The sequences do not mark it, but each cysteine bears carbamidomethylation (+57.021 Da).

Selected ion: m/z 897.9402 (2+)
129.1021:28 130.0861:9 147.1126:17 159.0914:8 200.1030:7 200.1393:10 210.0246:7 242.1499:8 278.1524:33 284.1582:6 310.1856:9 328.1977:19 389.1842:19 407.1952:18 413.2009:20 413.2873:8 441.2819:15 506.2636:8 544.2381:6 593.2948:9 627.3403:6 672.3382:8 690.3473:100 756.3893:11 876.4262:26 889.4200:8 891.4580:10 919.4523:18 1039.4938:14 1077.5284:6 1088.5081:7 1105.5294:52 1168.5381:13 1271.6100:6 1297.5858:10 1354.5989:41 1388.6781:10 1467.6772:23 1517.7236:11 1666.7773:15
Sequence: KAQLGEEYWPSVEMK (secure)
Modified residues: none; Molecular formula: C81H123N19O25S; Theoretical neutral mass: 1793.8658 Da; Precursor error: +0.0 ppm; Matched intensity: 98%; Cleavages seen: 14 of 14; Observed mass: 1793.866 Da
Peaks accounted for: 129.1021 -> y1-H2O; 130.0861 -> y1-NH3; 147.1126 -> y1; 159.0914 -> imm(W); 200.1030 -> internal AQ; 200.1393 -> b2; 242.1499 -> internal QL; 278.1524 -> y2; 284.1582 -> internal PSV; 310.1856 -> b3-H2O; 328.1977 -> b3; 389.1842 -> y3-H2O; 407.1952 -> y3; 413.2009 -> internal PSVE; 413.2873 -> a4; 441.2819 -> b4; 506.2636 -> y4; 593.2948 -> y5; 627.3403 -> b6; 672.3382 -> y6-H2O; 690.3473 -> y6; 756.3893 -> b7; 876.4262 -> y7; 889.4200 -> parent-NH3^2; 891.4580 -> a8; 919.4523 -> b8; 1039.4938 -> y8; 1077.5284 -> a9; 1088.5081 -> b9-NH3; 1105.5294 -> b9; 1168.5381 -> y9; 1271.6100 -> b11-H2O; 1297.5858 -> y10; 1354.5989 -> y11; 1388.6781 -> b12; 1467.6772 -> y12; 1517.7236 -> b13; 1666.7773 -> y14

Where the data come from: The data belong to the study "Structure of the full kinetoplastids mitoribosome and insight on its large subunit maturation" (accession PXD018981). Species in the dataset: Leishmania tarentolae and Trypanosoma cruzi cruzi. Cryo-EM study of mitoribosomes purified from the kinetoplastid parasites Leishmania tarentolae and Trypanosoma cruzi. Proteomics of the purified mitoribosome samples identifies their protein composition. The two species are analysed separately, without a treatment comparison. Protein cleavage by trypsin. Measured on Q Exactive.